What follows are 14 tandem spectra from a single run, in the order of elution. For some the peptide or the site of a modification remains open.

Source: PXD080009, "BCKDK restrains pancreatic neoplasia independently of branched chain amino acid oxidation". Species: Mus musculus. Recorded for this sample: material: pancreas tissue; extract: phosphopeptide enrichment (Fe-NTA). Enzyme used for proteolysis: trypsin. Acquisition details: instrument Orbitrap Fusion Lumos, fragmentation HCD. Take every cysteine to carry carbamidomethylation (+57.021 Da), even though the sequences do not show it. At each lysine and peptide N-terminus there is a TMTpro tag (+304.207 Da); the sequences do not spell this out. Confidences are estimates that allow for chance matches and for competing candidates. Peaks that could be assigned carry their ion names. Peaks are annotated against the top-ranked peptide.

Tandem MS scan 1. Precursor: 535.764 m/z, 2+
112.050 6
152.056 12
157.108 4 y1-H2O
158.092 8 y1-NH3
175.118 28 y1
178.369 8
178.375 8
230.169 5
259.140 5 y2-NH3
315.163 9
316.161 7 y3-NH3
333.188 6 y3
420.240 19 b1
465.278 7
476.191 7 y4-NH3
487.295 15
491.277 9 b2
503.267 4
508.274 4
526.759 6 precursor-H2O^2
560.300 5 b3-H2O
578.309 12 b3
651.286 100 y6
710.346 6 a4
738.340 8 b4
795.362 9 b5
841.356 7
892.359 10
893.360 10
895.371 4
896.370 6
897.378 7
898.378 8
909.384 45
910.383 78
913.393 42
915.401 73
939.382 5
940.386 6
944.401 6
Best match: N[Deamidated]ASCGTR
Estimated confidence: very high, 99%
Calculated monoisotopic mass: 1069.5147 Da
Intensity explained: 38%
Bond coverage: 6 of 6
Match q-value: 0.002

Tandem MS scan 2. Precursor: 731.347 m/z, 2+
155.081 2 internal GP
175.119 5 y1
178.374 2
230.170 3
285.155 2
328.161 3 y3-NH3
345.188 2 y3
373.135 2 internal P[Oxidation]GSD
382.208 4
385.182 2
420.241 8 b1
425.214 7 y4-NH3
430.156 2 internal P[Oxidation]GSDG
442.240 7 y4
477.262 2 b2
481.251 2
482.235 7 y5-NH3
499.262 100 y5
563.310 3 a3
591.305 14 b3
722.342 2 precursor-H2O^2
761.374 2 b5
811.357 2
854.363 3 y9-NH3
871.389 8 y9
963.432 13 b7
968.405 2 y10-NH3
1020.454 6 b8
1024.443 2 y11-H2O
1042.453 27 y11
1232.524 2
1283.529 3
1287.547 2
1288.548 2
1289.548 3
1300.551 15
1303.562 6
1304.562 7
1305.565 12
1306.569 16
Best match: DGNP[Oxidation]GSDGPP[Oxidation]GR
Estimated confidence: moderate, 75%

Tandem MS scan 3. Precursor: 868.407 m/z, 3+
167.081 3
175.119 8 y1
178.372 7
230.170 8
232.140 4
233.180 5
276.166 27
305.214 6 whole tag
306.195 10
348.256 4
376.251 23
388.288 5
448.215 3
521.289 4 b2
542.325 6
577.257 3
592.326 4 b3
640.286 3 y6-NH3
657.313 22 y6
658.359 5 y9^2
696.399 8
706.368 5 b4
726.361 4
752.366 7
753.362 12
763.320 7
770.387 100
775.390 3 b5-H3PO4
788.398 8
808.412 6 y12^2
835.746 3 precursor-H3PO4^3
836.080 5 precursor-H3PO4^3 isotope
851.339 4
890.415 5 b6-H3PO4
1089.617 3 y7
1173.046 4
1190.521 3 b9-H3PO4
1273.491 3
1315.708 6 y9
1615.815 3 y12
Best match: SEANS[Phospho]N[Deamidated]GENPEKPGCPAR
Estimated confidence: high, 90%
Calculated monoisotopic mass: 2602.1980 Da
Intensity explained: 26%
Bond coverage: 8 of 17

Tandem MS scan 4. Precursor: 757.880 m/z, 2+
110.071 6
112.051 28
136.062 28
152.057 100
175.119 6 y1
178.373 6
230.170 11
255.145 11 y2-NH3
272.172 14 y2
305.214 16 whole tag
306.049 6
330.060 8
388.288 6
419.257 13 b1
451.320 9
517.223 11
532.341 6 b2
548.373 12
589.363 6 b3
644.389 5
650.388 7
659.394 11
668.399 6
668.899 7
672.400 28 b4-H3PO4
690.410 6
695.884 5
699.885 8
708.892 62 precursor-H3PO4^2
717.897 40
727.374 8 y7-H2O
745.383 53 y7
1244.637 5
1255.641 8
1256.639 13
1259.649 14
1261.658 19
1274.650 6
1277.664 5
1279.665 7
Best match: NLGT[Phospho]PTSSTPR
Estimated confidence: high, 85%
Not ruled out: NLGTPTSST[Phospho]PR (very low, 5%)
Too few site-determining ions to place the modification firmly.
Calculated monoisotopic mass: 1513.7462 Da
Intensity explained: 36%
Bond coverage: 6 of 10
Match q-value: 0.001

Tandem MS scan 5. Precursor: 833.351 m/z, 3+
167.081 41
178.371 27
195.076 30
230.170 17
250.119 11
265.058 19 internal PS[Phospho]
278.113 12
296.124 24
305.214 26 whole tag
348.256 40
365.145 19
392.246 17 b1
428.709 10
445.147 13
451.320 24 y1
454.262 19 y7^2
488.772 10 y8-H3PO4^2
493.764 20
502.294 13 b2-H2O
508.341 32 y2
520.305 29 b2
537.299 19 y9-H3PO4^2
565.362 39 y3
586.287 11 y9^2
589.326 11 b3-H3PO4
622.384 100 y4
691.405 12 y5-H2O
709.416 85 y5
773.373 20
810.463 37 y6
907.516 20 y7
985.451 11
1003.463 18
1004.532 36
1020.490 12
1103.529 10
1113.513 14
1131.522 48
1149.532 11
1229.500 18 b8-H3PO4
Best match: SQS[Phospho]S[Phospho]DTEQPS[Phospho]PTSGGGK
Estimated confidence: low, 55%
Not ruled out: SQS[Phospho]SDT[Phospho]EQPS[Phospho]PTSGGGK (very low, 20%); SQSS[Phospho]DT[Phospho]EQPS[Phospho]PTSGGGK (very low, 20%)
Too few site-determining ions to place the modification firmly.

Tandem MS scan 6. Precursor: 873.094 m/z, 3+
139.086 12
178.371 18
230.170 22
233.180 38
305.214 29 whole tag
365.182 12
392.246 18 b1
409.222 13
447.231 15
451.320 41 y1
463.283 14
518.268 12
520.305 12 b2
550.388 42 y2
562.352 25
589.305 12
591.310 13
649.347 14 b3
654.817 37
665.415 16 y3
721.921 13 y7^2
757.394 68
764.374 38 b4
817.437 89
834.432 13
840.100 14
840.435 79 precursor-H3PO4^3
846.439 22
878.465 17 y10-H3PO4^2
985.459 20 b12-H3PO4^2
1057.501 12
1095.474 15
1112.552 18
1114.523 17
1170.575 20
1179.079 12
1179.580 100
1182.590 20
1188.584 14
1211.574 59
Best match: SQEDS[Phospho]EDSEEKDVK
Estimated confidence: low, 50%
Not ruled out: SQEDSEDS[Phospho]EEKDVK (low, 50%)
Too few site-determining ions to place the modification firmly.

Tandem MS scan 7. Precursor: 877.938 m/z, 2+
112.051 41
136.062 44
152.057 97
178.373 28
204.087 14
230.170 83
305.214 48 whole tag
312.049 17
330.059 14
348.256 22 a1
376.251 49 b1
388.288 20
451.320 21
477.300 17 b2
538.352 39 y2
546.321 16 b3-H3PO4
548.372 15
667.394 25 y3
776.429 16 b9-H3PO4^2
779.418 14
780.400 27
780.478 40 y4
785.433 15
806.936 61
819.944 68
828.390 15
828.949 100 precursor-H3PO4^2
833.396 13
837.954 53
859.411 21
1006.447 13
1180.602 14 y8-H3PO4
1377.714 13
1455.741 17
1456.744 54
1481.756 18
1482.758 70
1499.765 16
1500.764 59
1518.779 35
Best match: ATS[Phospho]SEDLEKS
Estimated confidence: moderate, 75%
Not ruled out: ATSS[Phospho]EDLEKS (very low, 25%)
Too few site-determining ions to place the modification firmly.

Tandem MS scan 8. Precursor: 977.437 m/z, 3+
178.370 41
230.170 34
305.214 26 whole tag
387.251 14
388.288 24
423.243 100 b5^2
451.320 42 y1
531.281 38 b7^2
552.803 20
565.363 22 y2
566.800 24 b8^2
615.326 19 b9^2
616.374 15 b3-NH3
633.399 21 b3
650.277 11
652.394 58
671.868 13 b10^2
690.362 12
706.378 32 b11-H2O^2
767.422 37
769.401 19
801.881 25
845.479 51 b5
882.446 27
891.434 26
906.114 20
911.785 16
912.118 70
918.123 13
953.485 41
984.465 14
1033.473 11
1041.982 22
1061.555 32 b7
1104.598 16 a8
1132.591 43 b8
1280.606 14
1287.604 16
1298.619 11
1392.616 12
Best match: TARPN[Deamidated]SEAPLSGS[Phospho]EDADDS[Phospho]NK
Estimated confidence: low, 45%

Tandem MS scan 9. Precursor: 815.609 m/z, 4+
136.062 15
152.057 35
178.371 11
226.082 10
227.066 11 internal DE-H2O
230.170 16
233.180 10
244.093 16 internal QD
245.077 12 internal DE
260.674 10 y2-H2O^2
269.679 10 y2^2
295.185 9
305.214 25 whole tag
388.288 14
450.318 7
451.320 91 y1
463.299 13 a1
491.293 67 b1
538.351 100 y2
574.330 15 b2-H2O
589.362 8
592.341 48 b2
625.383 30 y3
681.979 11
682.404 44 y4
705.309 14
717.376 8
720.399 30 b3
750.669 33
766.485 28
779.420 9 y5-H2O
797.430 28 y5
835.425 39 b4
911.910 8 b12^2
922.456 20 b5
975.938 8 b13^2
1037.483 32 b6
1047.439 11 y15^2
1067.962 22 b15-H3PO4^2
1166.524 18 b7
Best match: WTQDSDENEQERQS[Phospho]DTEDGSSK
Estimated confidence: high, 90%
Not ruled out: WTQDSDENEQERQSDT[Phospho]EDGSSK (very low, 10%)
Too few site-determining ions to place the modification firmly.
Calculated monoisotopic mass: 3258.4083 Da
Intensity explained: 76%
Bond coverage: 14 of 21
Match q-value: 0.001

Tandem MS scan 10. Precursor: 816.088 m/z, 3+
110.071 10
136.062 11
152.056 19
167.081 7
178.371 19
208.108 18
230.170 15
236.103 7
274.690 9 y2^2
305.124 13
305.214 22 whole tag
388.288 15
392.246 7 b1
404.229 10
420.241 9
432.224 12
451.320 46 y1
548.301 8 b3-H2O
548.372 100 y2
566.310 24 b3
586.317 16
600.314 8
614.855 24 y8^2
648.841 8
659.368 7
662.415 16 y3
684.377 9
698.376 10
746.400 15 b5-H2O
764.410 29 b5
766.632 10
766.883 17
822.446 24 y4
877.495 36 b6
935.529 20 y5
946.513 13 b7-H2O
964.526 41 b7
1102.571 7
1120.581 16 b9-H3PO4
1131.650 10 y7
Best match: SSSPTLSSS[Phospho]PPVLCNPK
Estimated confidence: high, 90%
Not ruled out: SSSPTLSS[Phospho]SPPVLCNPK (very low, 5%)
Too few site-determining ions to place the modification firmly.
Calculated monoisotopic mass: 2445.2472 Da
Intensity explained: 64%
Bond coverage: 12 of 16

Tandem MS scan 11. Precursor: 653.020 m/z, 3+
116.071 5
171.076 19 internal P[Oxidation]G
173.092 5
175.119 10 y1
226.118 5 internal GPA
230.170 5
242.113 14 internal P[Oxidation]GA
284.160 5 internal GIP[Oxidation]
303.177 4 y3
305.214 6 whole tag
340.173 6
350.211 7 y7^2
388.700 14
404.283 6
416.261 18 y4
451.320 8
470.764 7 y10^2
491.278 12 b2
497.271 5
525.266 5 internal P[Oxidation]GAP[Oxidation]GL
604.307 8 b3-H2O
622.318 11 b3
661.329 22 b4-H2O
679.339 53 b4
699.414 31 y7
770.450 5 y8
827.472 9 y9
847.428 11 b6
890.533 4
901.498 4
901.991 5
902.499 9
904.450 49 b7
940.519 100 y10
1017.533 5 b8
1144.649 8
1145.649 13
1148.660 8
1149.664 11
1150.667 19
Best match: GEMGPAGIP[Oxidation]GAP[Oxidation]GLIGAR
Estimated confidence: moderate, 75%

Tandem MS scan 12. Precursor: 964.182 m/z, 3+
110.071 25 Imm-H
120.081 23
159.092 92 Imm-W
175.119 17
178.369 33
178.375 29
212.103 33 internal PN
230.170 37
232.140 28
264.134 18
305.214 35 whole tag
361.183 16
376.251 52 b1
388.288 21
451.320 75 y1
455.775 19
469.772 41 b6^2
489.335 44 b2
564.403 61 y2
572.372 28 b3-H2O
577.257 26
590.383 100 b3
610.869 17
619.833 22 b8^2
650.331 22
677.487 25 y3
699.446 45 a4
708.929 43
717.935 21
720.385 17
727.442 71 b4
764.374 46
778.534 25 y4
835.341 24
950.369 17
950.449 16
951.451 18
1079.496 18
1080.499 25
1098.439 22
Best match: AITHPNWNAN[Deamidated]TMNNDLTLLK
Estimated confidence: low, 40%
Not ruled out: AITHPNWNANTMN[Deamidated]NDLTLLK (very low, 25%); AITHPNWNANTMNN[Deamidated]DLTLLK (very low, 20%)

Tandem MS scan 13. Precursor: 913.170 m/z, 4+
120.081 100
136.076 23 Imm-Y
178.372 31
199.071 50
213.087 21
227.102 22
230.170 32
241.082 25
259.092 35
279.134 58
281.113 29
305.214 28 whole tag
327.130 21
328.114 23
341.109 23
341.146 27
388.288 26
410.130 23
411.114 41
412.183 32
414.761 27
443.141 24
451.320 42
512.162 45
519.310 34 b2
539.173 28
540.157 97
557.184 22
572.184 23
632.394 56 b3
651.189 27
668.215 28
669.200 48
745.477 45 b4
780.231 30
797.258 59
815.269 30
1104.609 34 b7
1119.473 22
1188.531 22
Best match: VDIITEEMPENALPSDEDDKDPNDPY[Phospho]
Estimated confidence: low, 50%
Not ruled out: VDIITEEMPENALPS[Phospho]DEDDKDPNDPY (very low, 10%)
Too few site-determining ions to place the modification firmly.

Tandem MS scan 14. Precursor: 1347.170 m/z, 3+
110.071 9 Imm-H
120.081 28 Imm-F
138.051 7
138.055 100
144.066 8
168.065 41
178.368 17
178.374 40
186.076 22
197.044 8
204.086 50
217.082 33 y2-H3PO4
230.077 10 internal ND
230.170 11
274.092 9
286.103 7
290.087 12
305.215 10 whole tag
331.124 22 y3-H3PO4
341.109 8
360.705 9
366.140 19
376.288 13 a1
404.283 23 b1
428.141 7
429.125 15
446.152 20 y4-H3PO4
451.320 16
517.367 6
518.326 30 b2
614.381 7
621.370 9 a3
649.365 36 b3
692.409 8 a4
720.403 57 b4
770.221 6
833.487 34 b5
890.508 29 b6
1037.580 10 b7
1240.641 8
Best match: VNMALGFS[Phospho]DFDLSEGDDDDHDGDDAENDVDNS[Phospho]E selected as M+1
Estimated confidence: low, 60%
Not ruled out: VNMALGFSDFDLS[Phospho]EGDDDDHDGDDAENDVDNS[Phospho]E selected as M+1 (very low, 20%); VNMALGFS[Phospho]DFDLS[Phospho]EGDDDDHDGDDAENDVDNSE selected as M+1 (very low, 5%)
Too few site-determining ions to place the modification firmly.